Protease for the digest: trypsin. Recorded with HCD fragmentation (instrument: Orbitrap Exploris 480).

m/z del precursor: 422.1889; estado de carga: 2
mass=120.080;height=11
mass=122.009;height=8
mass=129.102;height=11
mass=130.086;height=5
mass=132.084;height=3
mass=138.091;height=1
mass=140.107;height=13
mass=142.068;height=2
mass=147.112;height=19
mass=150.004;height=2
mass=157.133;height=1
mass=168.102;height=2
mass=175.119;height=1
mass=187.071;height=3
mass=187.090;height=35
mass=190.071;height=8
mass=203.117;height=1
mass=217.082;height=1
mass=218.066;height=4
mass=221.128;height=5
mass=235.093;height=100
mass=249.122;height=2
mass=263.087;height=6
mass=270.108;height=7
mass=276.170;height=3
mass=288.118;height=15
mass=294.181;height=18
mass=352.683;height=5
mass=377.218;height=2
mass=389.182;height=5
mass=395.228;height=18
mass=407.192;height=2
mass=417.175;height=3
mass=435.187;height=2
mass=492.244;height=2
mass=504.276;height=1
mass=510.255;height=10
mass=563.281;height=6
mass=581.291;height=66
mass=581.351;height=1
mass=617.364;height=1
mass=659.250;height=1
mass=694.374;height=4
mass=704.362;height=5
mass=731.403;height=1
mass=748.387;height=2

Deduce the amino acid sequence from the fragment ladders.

The precursor appears at m/z 422.1889 with charge 2+; its neutral mass is 842.363 Da.

Starting from water plus a proton (19.018), the y series reads from the C-terminus:
y1 147.112: +128.094 = K
y2 294.181: +147.069 = F
y3 395.228: +101.047 = T
y4 510.255: +115.027 = D
y5 581.291: +71.036 = A
y6 694.374: +113.083 = L/I
Intact peptide (MH+) less the final y ion: 149.00 = C(+45.99)

Peptide: C(mmts)IADTFK | calculated mass: 842.367 Da. Caveat: nothing in these steps tells L from I.

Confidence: 99%
Fragment matches:
120.080  F immonium
122.009  a1
129.102  y1-H2O
130.086  y1-NH3
147.112  y1
187.071  int AD
217.082  int DT
221.128  int TF-CO
235.093  a2
249.122  int TF
263.087  b2
270.108  int ADT-H2O
276.170  y2-H2O
288.118  int ADT
294.181  y2
377.218  y3-H2O
395.228  y3
435.187  int ADTF
492.244  y4-H2O
510.255  y4
563.281  y5-H2O
581.291  y5
694.374  y6